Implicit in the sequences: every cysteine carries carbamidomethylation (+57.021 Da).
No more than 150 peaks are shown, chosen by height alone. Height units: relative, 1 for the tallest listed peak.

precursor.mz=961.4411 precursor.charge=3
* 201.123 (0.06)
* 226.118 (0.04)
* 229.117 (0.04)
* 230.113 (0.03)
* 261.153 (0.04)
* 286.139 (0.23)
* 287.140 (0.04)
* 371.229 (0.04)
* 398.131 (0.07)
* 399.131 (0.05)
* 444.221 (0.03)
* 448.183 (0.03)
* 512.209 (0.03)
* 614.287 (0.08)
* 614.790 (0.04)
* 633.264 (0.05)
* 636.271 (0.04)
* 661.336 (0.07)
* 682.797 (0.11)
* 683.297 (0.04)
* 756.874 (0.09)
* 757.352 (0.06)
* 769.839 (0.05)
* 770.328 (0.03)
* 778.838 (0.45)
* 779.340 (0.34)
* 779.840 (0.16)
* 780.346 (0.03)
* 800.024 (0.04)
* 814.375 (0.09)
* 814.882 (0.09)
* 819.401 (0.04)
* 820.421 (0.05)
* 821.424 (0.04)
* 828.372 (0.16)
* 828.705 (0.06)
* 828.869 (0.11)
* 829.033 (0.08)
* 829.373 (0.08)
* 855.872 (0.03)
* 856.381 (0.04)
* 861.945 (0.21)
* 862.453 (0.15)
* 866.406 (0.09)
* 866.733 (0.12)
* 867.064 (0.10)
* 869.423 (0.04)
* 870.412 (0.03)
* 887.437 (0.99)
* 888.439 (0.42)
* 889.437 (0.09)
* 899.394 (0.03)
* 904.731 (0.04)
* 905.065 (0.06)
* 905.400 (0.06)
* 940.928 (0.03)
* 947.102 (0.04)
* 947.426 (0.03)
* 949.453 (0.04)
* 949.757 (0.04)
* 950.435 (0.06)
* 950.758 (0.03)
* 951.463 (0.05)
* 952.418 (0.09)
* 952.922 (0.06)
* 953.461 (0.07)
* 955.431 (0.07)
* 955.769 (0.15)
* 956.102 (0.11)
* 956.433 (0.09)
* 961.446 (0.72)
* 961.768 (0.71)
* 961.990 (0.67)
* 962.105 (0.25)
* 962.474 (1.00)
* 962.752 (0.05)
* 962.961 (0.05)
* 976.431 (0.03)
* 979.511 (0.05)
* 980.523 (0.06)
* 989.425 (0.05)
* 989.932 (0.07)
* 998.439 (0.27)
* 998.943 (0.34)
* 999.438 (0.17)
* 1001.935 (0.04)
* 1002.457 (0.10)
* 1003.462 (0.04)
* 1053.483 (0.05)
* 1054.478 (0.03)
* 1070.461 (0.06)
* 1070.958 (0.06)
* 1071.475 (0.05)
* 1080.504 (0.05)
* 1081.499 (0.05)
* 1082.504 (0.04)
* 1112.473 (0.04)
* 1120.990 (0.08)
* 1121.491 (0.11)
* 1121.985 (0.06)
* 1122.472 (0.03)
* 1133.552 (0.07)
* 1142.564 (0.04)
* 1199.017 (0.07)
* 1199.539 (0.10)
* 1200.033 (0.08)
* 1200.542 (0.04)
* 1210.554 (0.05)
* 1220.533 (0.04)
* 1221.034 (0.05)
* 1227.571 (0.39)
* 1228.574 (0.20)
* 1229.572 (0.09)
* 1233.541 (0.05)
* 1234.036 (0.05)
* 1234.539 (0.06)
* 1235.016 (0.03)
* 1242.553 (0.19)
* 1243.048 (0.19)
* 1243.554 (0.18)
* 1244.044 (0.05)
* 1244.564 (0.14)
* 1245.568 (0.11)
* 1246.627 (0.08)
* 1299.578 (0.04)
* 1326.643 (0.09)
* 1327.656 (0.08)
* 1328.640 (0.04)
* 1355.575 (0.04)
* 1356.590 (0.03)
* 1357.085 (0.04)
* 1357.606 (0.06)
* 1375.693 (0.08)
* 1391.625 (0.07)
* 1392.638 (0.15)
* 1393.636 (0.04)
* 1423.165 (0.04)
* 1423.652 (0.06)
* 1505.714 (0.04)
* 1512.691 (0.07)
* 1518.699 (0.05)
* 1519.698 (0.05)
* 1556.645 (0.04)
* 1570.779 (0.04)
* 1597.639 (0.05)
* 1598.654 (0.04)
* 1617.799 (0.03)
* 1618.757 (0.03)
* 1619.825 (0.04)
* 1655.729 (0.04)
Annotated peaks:
y7: 887.437
b14^2: 778.838
y7+i: 888.439
y10: 1227.571
b18^2+i: 998.943
b14^2+i: 779.340
b18^2: 998.439
b3: 286.139
y10+i: 1228.574
y21^2+i: 1243.048
y21^2: 1242.553
y21^2+2i: 1243.554
b18^2+2i: 999.438
b15^2: 828.372
b14^2+2i: 779.840
prec-17^3: 955.769
prec-17^3+i: 956.102
y18^2+i: 1121.491
b15^2+i: 828.869
y8: 1002.457
y11: 1326.643
y10+2i: 1229.572
y15^2: 952.418
y7+2i: 889.437
prec-17^3+2i: 956.433
y18^2: 1120.990
y11+i: 1327.656
y10^2: 614.287
b15^2+2i: 829.373
y5: 661.336
prec-18^3: 955.431
y20^2: 1199.017
b18-18^2+i: 989.932
y17^2: 1070.461
y23^3+i: 905.065
y23^3+2i: 905.400
y17^2+i: 1070.958
y21-18^2+2i: 1234.539
y18^2+2i: 1121.985
int IS: 201.123
y15^2+i: 952.922
b10+i: 980.523
b18-18^2: 989.425
b10: 979.511
y21-18^2: 1233.541
y21-18^2+i: 1234.036
y10-17: 1210.554
b14-18^2: 769.839
y10^2+i: 614.790
y18-17^2: 1112.473
b3+i: 287.140
y23^3: 904.731
int PQ: 226.118
b14: 1556.645
b15: 1655.729
y7-18: 869.423
y16^2: 1001.935
b11: 1142.564
int LD: 229.117
y8+i: 1003.462
b17^2: 940.928
b14^2+3i: 780.346
y7-17: 870.412
b14-17^2: 770.328
y7^2: 444.221
Rank 1: GLDISGVTHVYNFDVPQDPESYVHR with a calcium ion in place of two protons (+37.947 Da) (unlocalised) (0.90)
Measured neutral mass: 2881.301 Da

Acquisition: Organism: Bacillus atrophaeus ATCC 9372. Experimental condition: strain: ATCC 9372; material: spores; extract: SDS-PAGE single band, trypsin digest. Digestion of the proteins employed trypsin. The peptides were measured on Q Exactive HF.